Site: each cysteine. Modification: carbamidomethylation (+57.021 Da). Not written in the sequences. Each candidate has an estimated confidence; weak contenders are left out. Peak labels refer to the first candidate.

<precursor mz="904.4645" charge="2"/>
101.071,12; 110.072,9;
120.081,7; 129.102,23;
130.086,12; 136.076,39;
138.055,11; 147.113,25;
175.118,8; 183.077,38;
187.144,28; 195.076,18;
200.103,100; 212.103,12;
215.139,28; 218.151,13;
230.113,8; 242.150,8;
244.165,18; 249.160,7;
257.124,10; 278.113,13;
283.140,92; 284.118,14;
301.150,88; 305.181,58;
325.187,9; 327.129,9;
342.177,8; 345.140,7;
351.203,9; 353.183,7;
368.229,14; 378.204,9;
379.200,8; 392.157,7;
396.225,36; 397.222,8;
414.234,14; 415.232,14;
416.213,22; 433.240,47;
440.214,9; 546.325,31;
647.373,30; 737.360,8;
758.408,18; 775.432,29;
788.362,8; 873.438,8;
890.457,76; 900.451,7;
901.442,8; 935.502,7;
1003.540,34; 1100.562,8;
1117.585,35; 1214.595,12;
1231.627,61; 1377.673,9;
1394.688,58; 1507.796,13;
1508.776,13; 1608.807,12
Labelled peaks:
mz,ion
147.11,y1
218.15,y2
305.18,y3
433.24,y4
546.33,y5
647.37,y6
775.43,y7
890.46,y8
1003.54,y9
1117.59,y10
1231.63,y11
1394.69,y12
1608.81,y14
200.10,b2
301.15,b3
414.23,b4
129.10,y1-H2O
130.09,y1-NH3
415.23,y4-H2O
416.21,y4-NH3
758.41,y7-NH3
873.44,y8-NH3
1100.56,y10-NH3
1214.60,y11-NH3
1377.67,y12-NH3
183.08,b2-NH3
283.14,b3-H2O
396.23,b4-H2O
788.36,b7-NH3
900.45,b8-H2O
901.44,b8-NH3
187.14,TL-CO internal
212.10,QT-H2O internal
215.14,TL internal
230.11,QT internal
242.15,IQ internal
278.11,YN internal
327.13,DQT-H2O internal
342.18,NNI internal
345.14,DQT internal
378.20,TLY internal
392.16,YNN internal
101.07,immonium Q
136.08,immonium Y
Candidate peptides:
1) AQTLYNNIDQTIQSAK 99%
Modifications: none | Chemical formula: C77H126N22O28 | Intensity explained: 85% | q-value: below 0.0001

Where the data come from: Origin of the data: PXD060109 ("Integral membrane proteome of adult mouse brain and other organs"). Derived from Mus musculus. Sample conditions: genotype: wild type; material: lung; extract: integral membrane fraction (carbonate-extracted); time: adult. The sample was digested using trypsin.